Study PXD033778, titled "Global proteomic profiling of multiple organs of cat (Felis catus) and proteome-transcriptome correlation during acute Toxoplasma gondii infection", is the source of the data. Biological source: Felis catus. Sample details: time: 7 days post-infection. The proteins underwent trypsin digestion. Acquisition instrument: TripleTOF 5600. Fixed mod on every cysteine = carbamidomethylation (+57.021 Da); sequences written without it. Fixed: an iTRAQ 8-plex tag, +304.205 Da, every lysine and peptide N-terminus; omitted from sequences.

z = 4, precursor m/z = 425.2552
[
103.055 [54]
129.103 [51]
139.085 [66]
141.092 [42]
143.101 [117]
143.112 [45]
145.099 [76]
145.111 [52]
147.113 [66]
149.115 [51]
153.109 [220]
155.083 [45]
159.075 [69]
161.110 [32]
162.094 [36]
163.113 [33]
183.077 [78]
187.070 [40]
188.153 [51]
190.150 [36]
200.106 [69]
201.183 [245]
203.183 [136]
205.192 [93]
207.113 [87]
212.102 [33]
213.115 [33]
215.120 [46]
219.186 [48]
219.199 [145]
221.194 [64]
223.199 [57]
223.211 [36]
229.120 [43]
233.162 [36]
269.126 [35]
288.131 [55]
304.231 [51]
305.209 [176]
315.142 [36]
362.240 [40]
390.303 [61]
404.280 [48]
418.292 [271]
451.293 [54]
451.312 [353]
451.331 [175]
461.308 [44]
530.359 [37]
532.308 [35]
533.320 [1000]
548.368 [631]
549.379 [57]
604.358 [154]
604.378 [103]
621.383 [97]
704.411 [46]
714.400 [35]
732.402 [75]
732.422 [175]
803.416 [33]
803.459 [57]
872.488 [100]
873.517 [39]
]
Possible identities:
* LDAQASFLPK, probability 99%
Calculated mass: 1696.9973 Da
Precursor mass error: -3.3 ppm
Bonds covered: 7 of 9
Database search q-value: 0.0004
Protein match: Inter-alpha-trypsin inhibitor heavy chain H1 (ITIH1, A0ABI8AD18)
Taxon: Felis catus
Order taken from the database: S6-L8
Assignments:
m/z 533.320: b2
m/z 548.368: y2
m/z 451.312: y1
m/z 418.292: b1
m/z 305.209: whole tag
m/z 732.422: b4
m/z 604.358: b3
m/z 872.488: b6-H2O
m/z 159.075: int. AS
m/z 390.303: a1
m/z 803.459: b5
m/z 187.070: int. DA
m/z 530.359: y2-H2O
m/z 714.400: b4-H2O